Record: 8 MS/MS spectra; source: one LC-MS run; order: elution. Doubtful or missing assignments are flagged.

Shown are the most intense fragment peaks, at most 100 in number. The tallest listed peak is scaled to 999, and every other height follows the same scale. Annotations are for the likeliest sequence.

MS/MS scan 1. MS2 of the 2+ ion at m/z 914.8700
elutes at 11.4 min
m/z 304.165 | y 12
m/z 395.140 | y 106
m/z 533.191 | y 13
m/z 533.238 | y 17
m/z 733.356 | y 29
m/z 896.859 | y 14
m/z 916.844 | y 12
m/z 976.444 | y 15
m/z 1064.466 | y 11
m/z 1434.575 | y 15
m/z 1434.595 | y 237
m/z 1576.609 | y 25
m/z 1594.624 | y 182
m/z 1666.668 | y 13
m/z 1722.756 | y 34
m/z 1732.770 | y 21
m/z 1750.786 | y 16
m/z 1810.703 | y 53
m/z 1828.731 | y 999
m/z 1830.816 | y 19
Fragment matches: 1828.73: prec; 1434.60: y12; 1594.62: y13; 395.14: b3; 733.36: y6; 533.24: y4; 976.44: y8; 304.17: y2
Possible peptides:
#1 YAC[Carbamidomethyl]PC[Carbamidomethyl]NSNESIDNER, probability 90%
Modifications: carbamidomethylation on C3 and carbamidomethylation on C5 | Formula: C71H109N23O30S2 | Explained intensity: 87% | Organism: Plasmodium berghei

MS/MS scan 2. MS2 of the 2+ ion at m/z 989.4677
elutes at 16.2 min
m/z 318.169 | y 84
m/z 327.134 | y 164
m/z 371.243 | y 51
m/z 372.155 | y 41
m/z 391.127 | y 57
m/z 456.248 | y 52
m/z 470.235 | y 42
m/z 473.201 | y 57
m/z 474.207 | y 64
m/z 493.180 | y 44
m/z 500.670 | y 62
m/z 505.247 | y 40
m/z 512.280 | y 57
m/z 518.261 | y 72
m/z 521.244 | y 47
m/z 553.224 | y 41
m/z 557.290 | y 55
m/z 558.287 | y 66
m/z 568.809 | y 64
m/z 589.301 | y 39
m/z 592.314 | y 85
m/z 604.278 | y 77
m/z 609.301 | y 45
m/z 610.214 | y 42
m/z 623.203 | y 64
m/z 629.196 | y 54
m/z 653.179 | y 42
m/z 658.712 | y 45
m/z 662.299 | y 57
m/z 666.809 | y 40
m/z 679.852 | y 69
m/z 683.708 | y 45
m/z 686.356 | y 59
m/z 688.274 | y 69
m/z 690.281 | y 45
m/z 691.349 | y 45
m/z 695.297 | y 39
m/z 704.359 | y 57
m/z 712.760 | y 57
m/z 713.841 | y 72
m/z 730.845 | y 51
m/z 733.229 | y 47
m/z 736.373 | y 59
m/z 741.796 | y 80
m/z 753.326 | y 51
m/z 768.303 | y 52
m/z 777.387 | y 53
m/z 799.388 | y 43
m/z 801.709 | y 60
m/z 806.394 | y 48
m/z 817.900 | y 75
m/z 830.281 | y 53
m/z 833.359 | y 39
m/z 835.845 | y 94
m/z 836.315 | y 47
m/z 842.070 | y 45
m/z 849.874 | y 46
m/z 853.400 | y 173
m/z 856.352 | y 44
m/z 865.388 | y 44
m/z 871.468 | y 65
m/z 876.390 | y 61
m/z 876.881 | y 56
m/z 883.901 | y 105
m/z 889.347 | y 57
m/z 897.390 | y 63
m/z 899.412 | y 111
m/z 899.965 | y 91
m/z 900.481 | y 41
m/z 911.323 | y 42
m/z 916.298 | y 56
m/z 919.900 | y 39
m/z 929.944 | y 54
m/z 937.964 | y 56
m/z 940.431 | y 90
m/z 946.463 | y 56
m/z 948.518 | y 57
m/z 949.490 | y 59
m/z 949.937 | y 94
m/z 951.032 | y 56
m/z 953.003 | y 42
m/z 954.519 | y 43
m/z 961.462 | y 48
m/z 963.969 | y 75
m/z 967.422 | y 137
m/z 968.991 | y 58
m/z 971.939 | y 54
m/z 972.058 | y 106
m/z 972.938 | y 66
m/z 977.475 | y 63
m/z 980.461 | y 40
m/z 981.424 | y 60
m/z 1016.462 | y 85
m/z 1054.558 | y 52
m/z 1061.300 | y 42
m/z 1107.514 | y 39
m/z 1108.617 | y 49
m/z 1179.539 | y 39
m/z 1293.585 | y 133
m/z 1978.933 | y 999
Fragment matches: 853.40: y7; 1293.59: y10; 1016.46: y8; 518.26: y4; 557.29: b5; 456.25: b4; 753.33: y12-NH3^2; 799.39: b7; 980.46: prec-H2O^2; 589.30: y5; 1107.51: b9-H2O; 1179.54: y9
Possible peptides:
#1 VIENTQNYYYTAQENK, probability 90%
Modifications: none | Formula: C87H128N22O31 | Explained intensity: 12% | Organism: Plasmodium berghei

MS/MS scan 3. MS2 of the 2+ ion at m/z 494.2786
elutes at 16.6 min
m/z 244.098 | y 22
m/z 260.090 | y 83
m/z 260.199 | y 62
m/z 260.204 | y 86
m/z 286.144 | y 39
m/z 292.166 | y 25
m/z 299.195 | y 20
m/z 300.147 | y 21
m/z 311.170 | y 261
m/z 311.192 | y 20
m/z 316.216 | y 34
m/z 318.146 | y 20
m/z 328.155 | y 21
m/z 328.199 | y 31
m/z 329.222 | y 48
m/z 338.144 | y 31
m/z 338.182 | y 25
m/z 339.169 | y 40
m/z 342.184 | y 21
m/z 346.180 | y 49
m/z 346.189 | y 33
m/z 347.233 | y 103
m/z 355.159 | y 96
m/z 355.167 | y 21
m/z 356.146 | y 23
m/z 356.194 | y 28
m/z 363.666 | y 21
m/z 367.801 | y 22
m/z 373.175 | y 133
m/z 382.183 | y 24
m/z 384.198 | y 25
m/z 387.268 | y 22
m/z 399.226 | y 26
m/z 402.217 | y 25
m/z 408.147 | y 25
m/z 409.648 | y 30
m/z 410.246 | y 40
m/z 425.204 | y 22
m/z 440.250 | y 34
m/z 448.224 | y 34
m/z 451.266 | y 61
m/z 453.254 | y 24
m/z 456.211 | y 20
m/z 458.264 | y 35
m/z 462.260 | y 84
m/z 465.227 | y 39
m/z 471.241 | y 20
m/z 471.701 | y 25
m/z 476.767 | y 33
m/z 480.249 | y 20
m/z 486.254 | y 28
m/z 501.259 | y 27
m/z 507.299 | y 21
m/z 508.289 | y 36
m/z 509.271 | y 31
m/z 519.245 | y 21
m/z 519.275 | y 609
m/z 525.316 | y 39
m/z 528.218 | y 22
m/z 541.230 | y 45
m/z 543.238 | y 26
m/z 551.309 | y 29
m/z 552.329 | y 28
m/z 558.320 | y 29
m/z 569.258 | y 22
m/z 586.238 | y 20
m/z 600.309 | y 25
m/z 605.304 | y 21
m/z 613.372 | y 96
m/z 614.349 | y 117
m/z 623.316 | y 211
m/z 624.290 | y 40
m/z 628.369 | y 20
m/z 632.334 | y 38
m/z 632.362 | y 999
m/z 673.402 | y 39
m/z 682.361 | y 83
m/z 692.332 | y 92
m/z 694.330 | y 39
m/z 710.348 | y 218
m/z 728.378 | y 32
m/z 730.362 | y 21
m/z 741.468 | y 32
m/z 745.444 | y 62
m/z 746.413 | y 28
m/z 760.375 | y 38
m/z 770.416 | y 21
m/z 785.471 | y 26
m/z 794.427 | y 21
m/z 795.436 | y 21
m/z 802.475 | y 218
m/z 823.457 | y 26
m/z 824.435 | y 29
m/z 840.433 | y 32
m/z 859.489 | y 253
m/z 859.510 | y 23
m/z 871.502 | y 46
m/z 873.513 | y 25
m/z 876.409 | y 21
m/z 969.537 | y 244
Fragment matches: 632.36: y6; 519.28: y5; 859.49: y9; 710.35: b8-H2O; 802.48: y8; 623.32: b7-H2O; 373.18: internal LGDS; 614.35: y6-H2O; 347.23: y3; 462.26: y4; 260.09: internal GDS; 260.20: y2; 745.44: y7; 451.27: b5-H2O; 329.22: y3-H2O; 339.17: b4-NH3; 624.29: b7-NH3; 508.29: b6-H2O; 509.27: b6-NH3; 328.20: a4; 356.19: b4; 501.26: y5-H2O; 399.23: internal ILGD; 338.18: b4-H2O
Possible peptides:
#1 QGGILGDSIK, probability 99%
Modifications: none | Formula: C42H74N12O15 | Explained intensity: 55%

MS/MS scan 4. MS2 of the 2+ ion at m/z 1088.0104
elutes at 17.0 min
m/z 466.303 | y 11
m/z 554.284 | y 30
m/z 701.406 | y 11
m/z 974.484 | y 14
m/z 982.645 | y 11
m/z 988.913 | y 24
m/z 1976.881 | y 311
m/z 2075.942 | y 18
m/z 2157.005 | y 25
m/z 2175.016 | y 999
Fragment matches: 2175.02: prec; 1976.88: y19; 554.28: y5; 2075.94: y20; 466.30: b5
Possible peptides:
#1 VVPGLYAC[Carbamidomethyl]GEAAC[Carbamidomethyl]SSVHGANR, probability 60%

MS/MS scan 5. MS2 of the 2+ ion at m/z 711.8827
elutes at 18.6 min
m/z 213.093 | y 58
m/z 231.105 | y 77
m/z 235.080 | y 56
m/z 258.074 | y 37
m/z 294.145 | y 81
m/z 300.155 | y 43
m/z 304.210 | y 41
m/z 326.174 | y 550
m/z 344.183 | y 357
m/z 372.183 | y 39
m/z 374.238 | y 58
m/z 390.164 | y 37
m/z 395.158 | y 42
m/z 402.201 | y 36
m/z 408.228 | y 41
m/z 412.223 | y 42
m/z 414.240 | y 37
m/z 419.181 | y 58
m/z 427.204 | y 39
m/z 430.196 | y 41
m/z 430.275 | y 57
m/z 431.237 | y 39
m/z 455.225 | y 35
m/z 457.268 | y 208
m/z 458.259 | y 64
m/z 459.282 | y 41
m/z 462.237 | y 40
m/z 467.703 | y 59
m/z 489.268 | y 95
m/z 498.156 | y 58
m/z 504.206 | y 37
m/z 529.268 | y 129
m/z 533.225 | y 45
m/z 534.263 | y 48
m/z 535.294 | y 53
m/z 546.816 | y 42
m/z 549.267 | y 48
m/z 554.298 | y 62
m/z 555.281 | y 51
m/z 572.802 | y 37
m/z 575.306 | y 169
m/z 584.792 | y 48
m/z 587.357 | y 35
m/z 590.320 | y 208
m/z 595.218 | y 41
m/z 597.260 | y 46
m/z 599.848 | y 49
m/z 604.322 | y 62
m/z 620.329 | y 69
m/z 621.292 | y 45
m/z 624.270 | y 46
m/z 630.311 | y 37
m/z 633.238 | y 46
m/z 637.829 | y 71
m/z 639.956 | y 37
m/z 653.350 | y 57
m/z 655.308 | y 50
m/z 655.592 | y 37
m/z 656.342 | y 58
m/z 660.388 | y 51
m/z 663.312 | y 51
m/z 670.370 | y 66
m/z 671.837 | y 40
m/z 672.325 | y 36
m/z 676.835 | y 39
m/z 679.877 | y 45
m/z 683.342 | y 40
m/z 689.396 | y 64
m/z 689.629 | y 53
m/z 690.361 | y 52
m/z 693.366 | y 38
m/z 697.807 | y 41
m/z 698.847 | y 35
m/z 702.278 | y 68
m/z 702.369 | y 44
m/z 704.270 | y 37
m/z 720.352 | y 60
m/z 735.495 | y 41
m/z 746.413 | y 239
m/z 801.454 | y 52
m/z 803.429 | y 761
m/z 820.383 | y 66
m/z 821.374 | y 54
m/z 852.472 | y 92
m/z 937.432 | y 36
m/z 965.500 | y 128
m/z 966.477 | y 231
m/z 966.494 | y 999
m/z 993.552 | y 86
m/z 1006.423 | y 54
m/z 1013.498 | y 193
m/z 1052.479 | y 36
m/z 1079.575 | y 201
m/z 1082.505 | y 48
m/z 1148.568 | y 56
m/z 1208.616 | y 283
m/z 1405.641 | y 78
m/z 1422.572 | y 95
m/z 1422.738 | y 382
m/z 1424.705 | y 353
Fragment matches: 966.49: y9; 803.43: y8; 326.17: b3-H2O; 344.18: b3; 1208.62: y11; 746.41: y7; 590.32: y5; 457.27: b4; 1079.58: y10; 489.27: y4; 620.33: b5; 689.40: y6; 374.24: y3; 1148.57: b11
Possible peptides:
#1 ITEIYGGVTDVQK, probability 99%
Modifications: none | Formula: C63H103N15O22 | Explained intensity: 43%

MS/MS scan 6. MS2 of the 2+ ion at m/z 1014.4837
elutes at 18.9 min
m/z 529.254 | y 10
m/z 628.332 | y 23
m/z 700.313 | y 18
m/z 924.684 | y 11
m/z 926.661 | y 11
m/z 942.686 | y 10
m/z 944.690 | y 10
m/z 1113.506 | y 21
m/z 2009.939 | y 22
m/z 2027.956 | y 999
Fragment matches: 2027.96: prec; 628.33: b7; 1113.51: y10; 700.31: y5; 529.25: b6
Possible peptides:
#1 AATGEVVSAEDLGGADLHC[Carbamidomethyl]R, probability 60%

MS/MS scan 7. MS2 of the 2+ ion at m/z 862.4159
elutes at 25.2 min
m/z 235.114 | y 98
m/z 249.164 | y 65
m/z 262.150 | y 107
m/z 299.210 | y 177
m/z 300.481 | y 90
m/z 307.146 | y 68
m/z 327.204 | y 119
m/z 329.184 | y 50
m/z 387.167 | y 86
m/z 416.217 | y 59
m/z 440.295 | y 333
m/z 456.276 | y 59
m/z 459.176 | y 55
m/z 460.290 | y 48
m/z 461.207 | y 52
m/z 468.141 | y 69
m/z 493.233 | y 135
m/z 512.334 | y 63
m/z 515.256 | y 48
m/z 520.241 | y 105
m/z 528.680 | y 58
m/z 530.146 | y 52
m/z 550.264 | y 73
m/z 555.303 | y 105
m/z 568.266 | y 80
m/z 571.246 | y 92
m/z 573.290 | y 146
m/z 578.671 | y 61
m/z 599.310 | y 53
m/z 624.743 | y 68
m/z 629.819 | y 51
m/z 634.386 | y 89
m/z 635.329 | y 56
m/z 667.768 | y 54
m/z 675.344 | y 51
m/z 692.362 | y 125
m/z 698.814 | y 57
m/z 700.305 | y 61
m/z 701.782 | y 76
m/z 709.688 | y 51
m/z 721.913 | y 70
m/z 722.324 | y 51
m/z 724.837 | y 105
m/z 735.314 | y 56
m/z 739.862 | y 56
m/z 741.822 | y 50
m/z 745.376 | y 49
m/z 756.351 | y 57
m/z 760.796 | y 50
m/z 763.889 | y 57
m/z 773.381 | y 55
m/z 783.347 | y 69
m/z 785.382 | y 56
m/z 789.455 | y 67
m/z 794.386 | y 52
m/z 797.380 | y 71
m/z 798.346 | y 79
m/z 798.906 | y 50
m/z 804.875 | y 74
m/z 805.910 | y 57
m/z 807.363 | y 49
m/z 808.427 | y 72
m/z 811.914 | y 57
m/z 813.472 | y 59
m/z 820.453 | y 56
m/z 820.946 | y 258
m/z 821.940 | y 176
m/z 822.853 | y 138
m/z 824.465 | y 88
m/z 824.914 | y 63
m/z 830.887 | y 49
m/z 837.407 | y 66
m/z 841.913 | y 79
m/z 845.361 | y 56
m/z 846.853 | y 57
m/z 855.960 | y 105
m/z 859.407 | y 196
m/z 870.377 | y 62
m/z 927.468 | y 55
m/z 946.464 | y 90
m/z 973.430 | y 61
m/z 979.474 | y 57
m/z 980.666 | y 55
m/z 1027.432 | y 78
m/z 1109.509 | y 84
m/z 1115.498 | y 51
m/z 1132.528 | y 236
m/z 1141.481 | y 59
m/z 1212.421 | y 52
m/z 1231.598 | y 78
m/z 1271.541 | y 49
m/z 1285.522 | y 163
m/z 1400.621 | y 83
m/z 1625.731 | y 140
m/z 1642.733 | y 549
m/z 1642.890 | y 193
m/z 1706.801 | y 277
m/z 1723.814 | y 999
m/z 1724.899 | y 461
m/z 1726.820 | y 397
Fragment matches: 1723.81: prec; 1132.53: y9; 859.41: y7; 493.23: b4; 1231.60: y10; 249.16: a2; 979.47: b8; 1115.50: y9-NH3; 745.38: y6; 515.26: y4
Possible peptides:
#1 YLDTVC[Carbamidomethyl]LNMVQDPR, probability 90%
Modifications: carbamidomethylation on C6 | Formula: C73H118N20O24S2 | Explained intensity: 18%

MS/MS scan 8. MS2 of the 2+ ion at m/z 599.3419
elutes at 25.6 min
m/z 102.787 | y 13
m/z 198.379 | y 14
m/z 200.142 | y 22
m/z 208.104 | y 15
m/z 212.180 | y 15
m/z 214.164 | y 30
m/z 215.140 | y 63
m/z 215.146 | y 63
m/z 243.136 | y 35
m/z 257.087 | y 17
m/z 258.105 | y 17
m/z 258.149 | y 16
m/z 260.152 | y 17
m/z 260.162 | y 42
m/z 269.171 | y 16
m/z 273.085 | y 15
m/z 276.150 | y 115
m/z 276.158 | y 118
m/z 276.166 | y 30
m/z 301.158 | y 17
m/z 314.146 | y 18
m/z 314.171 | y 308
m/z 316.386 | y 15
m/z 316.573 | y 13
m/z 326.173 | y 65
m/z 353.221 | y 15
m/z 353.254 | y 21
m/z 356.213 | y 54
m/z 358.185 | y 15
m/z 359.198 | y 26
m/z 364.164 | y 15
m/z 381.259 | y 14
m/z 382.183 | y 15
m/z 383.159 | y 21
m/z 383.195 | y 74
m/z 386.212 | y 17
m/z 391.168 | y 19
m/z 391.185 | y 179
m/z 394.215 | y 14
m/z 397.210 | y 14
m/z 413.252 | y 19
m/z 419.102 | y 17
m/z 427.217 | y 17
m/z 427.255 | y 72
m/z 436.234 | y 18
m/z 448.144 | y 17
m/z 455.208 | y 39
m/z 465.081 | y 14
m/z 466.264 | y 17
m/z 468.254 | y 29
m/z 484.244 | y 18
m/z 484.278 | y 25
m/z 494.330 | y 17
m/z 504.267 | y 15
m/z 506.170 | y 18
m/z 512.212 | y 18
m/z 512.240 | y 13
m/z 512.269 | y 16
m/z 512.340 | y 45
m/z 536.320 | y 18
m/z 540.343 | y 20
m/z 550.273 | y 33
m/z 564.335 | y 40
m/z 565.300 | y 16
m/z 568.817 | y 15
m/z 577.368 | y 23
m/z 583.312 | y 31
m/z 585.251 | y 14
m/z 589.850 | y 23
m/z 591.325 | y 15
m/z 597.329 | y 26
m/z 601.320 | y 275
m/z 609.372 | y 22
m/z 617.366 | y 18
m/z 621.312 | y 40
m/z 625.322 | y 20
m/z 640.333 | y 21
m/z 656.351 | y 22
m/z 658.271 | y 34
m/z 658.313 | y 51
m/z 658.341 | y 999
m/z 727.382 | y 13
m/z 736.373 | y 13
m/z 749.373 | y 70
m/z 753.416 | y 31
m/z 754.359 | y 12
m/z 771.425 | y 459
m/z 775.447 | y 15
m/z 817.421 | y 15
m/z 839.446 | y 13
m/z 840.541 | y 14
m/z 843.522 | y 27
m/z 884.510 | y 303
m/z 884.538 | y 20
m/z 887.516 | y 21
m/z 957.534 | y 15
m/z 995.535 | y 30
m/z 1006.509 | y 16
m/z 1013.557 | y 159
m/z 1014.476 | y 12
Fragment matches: 658.34: y6; 771.43: y7; 314.17: b3; 884.51: y8; 601.32: y5; 391.19: y3; 1013.56: y9; 276.16: y2; 383.20: internal GPID; 427.26: b4; 326.17: internal PID; 215.14: internal LE-CO; 243.14: internal LE; 753.42: y7-H2O; 583.31: y5-H2O; 995.54: y9-H2O; 640.33: y6-H2O; 540.34: b5; 386.21: y7^2; 258.15: y2-H2O; 504.27: y4
Possible peptides:
#1 ALELLGPIDEK, probability 99%
Modifications: none | Formula: C54H92N12O18 | Explained intensity: 64% | Organism: Plasmodium berghei

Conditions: Peptides were generated by digestion with trypsin. MS instrument: timsTOF Pro.